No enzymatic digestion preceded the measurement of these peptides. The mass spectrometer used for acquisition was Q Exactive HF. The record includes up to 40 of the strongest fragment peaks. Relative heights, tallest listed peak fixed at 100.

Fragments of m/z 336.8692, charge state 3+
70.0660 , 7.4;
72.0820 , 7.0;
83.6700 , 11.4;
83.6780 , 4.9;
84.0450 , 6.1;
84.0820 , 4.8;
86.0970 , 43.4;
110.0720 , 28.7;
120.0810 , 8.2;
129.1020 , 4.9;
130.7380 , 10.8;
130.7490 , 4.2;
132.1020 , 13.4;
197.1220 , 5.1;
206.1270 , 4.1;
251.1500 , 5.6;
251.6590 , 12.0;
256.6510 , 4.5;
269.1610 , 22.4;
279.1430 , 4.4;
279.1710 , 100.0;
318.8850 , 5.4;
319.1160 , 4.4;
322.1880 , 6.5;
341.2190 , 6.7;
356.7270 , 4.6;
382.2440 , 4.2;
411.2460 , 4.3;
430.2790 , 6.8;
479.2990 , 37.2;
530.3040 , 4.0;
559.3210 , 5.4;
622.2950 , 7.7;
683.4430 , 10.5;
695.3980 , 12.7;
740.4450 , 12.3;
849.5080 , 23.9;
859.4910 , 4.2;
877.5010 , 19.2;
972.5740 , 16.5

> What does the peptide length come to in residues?
Residues: 9.

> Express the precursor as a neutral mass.
1007.586 Da. Working: subtract the proton mass 1.00728 from the m/z, then multiply by 3.

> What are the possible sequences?
GRKSTPLHL [99%]

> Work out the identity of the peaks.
{"imm(L/I)": 86.10, "y4": 479.30, "imm(H)": 110.07, "a8": 849.51, "y2": 269.16, "b8": 877.50, "y1": 132.10, "b7": 740.45, "imm(P)": 70.07, "y2-H2O": 251.15, "imm(K-NH3)": 84.08, "b5-H2O(2+)": 256.65, "b4-H2O": 411.25, "y3": 382.24, "b8-H2O": 859.49, "b4-H2O(2+)": 206.13, "b5": 530.30}

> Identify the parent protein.
Poly [ADP-ribose] polymerase tankyrase-1 (TNKS, O95271), residues 367 to 375; the same sequence is also encoded elsewhere (other genes: 1).

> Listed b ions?
b5, b7 and b8.

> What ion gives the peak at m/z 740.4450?
The ion b7 gives the peak at m/z 740.4450; it corresponds to the first 7 residues (GRKSTPL), charge 1+.